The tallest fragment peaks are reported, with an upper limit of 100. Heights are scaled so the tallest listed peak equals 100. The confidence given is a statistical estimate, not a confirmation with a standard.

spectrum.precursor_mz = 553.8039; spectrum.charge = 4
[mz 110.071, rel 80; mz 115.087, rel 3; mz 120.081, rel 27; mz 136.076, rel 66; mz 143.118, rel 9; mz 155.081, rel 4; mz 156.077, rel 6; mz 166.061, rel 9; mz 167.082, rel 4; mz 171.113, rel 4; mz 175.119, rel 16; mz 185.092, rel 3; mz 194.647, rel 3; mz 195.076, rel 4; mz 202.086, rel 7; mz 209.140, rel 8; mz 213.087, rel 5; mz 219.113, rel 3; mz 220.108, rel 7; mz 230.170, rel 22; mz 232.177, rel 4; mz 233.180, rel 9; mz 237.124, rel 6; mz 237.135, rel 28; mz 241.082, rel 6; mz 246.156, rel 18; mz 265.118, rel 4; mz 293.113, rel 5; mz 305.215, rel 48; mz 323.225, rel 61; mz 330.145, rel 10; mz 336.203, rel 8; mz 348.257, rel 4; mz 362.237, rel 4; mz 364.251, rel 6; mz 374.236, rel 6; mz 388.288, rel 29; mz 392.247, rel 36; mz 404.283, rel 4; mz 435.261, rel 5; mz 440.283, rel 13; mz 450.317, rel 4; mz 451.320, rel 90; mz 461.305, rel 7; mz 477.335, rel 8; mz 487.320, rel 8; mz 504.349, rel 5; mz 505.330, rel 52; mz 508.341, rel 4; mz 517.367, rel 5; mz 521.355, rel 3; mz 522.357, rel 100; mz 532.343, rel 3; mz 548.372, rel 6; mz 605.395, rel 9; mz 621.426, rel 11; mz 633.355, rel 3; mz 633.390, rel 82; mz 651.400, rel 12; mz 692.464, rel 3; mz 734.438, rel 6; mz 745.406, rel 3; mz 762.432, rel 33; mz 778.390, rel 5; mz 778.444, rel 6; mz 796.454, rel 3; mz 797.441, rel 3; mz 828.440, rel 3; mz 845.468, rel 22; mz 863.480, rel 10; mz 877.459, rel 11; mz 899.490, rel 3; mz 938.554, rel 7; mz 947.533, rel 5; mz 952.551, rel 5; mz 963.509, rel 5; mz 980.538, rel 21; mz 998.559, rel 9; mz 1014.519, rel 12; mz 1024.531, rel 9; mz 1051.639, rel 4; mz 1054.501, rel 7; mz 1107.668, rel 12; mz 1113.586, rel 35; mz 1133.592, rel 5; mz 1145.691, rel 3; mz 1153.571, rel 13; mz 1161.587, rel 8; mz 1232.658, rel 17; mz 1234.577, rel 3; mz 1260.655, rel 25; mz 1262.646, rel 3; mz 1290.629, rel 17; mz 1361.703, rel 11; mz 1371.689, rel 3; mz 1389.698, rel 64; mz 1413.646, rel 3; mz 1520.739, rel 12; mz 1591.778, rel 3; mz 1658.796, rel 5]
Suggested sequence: [TMTpro]-VHVTQEDFEMAVAK[TMTpro]
Assignment confidence: 99%
Could also be: none in contention
Modifications: a TMTpro tag on the N-terminus and a TMTpro tag on K14
Molecular formula: C86[13C]14H160N20[15N]4O29S
Cleavages seen: 10 of 13
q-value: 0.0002
Protein: 26S proteasome regulatory subunit 8 (Psmc5, P62198)
Taxon: Rattus norvegicus
Ion assignments: 451.320 = y1, 522.357 = y2, 621.426 = y3, 692.464 = y4, 952.551 = y6, 404.283 = b1, 435.261 = b5++, 998.559 = b6, 1113.586 = b7, 1260.655 = b8, 1389.698 = b9, 1520.739 = b10, 1591.778 = b11, 504.349 = y2-H2O, 505.330 = y2-NH3, 778.390 = y11-NH3++, 1371.689 = b9-H2O, 1232.658 = a8, 1361.703 = a9, 110.071 = immonium H, 120.081 = immonium F, 305.215 = intact tag

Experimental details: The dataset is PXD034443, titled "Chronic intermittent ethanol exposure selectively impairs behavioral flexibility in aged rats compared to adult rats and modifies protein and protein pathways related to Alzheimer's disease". The sample is from Rattus norvegicus. The sample: material: hippocampus; time: young adult (8 weeks old at start); tmt mix: ethanol gavage and water gavage rats; fraction: 22. Cleaved with trypsin. MS/MS acquired on Q Exactive HF.